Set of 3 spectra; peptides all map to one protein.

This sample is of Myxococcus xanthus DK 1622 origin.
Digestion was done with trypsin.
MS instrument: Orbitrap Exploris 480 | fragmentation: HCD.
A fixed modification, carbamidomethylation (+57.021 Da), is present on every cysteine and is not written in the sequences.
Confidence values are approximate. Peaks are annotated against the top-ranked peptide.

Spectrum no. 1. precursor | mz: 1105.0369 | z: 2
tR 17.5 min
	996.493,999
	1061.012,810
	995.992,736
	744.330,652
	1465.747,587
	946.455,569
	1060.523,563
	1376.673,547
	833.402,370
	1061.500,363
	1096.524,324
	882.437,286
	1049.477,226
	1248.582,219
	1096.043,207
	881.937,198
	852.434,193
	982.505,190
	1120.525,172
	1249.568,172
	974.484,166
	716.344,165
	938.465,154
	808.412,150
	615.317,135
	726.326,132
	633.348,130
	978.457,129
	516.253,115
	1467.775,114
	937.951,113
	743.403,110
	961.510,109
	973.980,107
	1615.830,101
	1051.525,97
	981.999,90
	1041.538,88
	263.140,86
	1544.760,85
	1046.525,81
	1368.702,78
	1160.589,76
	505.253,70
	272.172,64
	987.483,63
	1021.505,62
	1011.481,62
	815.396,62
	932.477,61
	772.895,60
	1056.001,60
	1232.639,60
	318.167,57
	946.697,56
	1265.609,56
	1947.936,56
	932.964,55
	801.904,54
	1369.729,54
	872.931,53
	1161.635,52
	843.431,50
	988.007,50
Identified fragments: {"263.140": "b2", "318.167": "y3", "505.253": "internal PHAAQ", "615.317": "internal PAAFEV", "633.348": "internal PHAAQK", "716.344": "a7", "726.326": "b7-H2O", "744.330": "b7", "772.895": "b15++", "801.904": "y15++", "808.412": "b16++", "815.396": "y8-H2O", "833.402": "y8", "843.431": "y16-H2O++", "852.434": "y16++", "872.931": "b17-H2O++", "881.937": "b17++", "882.437": "b17++ isotope", "937.951": "b18-NH3++", "938.465": "y18++", "946.455": "b18++", "961.510": "y9", "973.980": "y19++", "974.484": "y19++ isotope", "978.457": "b9", "987.483": "b19-NH3++", "995.992": "b19++", "996.493": "b19++ isotope", "1049.477": "b10", "1051.525": "b20-H2O++", "1060.523": "b20++", "1096.043": "prec-H2O++", "1096.524": "prec-NH3++", "1120.525": "b11", "1160.589": "y11", "1248.582": "b12", "1368.702": "y13", "1376.673": "b13", "1465.747": "y14", "1544.760": "b15", "1615.830": "b16"}
Suggested sequence: VYAGDTHPHAAQKPAAFEVEA (0.99)

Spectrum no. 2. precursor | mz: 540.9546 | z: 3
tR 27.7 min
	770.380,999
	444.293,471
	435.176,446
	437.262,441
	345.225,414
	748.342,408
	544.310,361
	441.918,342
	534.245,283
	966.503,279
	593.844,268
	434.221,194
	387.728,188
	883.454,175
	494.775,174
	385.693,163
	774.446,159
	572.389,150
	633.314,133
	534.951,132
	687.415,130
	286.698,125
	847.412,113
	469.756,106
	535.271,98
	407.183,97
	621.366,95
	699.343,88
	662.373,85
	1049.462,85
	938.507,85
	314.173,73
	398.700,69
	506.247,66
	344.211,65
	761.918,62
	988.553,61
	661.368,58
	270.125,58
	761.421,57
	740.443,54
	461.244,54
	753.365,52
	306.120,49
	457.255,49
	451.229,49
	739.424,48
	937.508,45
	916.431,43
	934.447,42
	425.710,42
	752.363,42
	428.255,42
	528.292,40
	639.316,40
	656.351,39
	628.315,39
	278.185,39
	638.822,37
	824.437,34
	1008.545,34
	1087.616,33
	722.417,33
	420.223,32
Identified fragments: {"270.125": "a2", "278.185": "y5-NH3++", "286.698": "y5++", "314.173": "internal VVD", "344.211": "y6++", "345.225": "y3", "387.728": "y7++", "407.183": "a3", "428.255": "y8-H2O++", "435.176": "b3", "437.262": "y8++", "441.918": "y12+++", "444.293": "y4", "451.229": "internal HVVD", "494.775": "y9++", "534.245": "b4", "534.951": "prec-H2O+++", "544.310": "y10++", "572.389": "y5", "593.844": "y11++", "633.314": "b5", "638.822": "b11++", "662.373": "y12++", "687.415": "y6", "748.342": "b6", "774.446": "y7", "847.412": "b7", "916.431": "b8-H2O", "934.447": "b8", "1049.462": "b9", "1087.616": "y10"}
Suggested sequence: [Gln->pyro-Glu]-QWHVVDVSDKVLGR (0.99)

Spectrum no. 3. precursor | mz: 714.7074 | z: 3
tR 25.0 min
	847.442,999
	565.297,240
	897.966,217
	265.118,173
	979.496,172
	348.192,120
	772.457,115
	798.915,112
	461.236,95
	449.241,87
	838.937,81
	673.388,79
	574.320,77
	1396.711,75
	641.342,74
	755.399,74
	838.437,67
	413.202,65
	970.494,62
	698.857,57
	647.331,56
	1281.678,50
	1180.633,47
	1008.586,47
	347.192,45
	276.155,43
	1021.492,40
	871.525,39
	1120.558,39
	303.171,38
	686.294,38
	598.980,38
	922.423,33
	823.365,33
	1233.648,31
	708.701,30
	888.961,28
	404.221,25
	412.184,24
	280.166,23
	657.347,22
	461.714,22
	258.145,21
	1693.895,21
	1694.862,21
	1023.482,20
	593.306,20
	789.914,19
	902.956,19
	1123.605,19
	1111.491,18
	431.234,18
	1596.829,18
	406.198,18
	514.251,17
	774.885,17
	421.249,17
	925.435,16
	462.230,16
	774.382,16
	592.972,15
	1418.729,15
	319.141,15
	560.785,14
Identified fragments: {"258.145": "y2-H2O", "265.118": "internal YT", "276.155": "y2", "347.192": "y3", "348.192": "b3", "413.202": "internal PSID", "431.234": "b4-H2O", "449.241": "b4", "461.236": "y4", "514.251": "internal PSIDT", "574.320": "y5", "598.980": "y17+++", "641.342": "y12++", "673.388": "y6", "698.857": "y13++", "708.701": "prec-H2O+++", "755.399": "y14++", "772.457": "y7", "789.914": "y15-H2O++", "798.915": "y15++", "838.437": "y16-H2O++", "838.937": "y16-NH3++", "847.442": "y16++", "871.525": "y8", "888.961": "y17-H2O++", "897.966": "y17++", "970.494": "y18-H2O++", "979.496": "y18++", "1008.586": "y9", "1123.605": "y10", "1180.633": "y11", "1281.678": "y12", "1396.711": "y13", "1596.829": "y15"}
Suggested sequence: AIYTPSIDTGDHVVVINAEK (0.99)

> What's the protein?
Large ribosomal subunit protein uL13 (rplM, Q1DAU5).

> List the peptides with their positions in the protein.
QWHVVDVSDKVLGR (19-32), AIYTPSIDTGDHVVVINAEK (47-66), VYAGDTHPHAAQKPAAFEVEA (131-151).

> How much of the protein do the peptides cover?
Coverage 36% (55/151 residues).